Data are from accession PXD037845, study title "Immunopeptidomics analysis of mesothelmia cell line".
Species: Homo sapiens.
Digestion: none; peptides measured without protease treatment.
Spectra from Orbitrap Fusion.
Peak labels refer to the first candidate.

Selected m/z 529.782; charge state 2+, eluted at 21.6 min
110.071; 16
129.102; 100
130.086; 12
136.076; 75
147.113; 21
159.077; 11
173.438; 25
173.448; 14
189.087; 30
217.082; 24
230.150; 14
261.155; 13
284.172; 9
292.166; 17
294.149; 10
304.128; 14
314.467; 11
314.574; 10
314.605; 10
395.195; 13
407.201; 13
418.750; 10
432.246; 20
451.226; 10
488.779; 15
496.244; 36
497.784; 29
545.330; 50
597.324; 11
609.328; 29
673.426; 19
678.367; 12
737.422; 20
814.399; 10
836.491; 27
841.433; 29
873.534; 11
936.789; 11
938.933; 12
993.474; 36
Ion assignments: 129.102 -> y1-H2O; 136.076 -> Imm-Y; 545.330 -> y5-CH4SO; 496.244 -> y4; 497.784 -> parent-CH4SO²⁺; 609.328 -> y5; 836.491 -> y7-CH4SO; 147.113 -> y1; 432.246 -> y4-CH4SO; 737.422 -> y6; 673.426 -> y6-CH4SO; 230.150 -> y2-CH4SO; 304.128 -> b3-H2O; 395.195 -> y3; 130.086 -> y1-NH3; 159.077 -> b2; 294.149 -> y2
Assignment: GTYKLTTM[Oxidation]K - 99%
Mods: oxidation on M8
Monoisotopic mass: 1057.5478 Da
Share of listed intensity explained: 58%
Precursor neutral mass: 1057.549 Da
Stretches of unproven order: G1-T2